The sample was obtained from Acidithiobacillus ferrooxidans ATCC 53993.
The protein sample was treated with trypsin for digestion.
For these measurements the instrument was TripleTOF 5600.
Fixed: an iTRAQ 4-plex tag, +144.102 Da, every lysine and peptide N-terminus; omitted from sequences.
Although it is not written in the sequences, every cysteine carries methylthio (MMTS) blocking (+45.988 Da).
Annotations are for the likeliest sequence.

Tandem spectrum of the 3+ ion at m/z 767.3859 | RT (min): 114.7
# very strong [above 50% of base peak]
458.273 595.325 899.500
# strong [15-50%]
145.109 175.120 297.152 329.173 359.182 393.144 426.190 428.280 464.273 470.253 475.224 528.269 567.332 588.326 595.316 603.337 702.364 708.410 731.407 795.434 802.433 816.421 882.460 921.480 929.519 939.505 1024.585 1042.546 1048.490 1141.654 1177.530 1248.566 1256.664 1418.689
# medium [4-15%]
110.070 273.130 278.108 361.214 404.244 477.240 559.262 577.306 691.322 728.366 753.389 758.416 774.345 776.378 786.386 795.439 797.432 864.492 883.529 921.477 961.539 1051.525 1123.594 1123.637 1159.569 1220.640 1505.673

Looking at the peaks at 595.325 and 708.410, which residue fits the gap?
The difference is 113.085, which corresponds to leucine or isoleucine (L/I), residue mass 113.084.

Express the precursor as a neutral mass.
Computed: 2299.136 Da. Method: (m/z − 1.00728) × 3.

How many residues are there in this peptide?
It contains 20 residues.

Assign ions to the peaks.
175.120: y1 +R, 361.214: y3 +SV, 603.337: y5 +EI, 731.407: y6 +Q, 802.433: y7 +A, 899.500: y8 +P, 1048.490: y9 +C, 1177.530: y10 +E, 1248.566: y11 +A, 1418.689: y13 +GL, 458.273: b3 +LAE, 595.325: b4 +H, 708.410: b5 +I, 795.439: b6 +S, 939.505: b8 +SG, 470.253: b8++, 1123.637: b10 +LA, 882.460: y8-NH3, 921.480: b8-H2O, 776.378: b14-H2O++, 567.332: a4, 297.152: internal-PAQ, 110.070: Imm-H, 145.109: cleaved tag

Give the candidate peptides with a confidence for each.
#1 LAEHISSGLAECPAQEISVR (confidence 0.99)

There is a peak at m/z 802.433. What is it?
The ion y7 gives the peak at m/z 802.433; it corresponds to the last 7 residues (AQEISVR), charge 1+.

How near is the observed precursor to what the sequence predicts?
-2.8 ppm, based on a calculated m/z of 767.3880.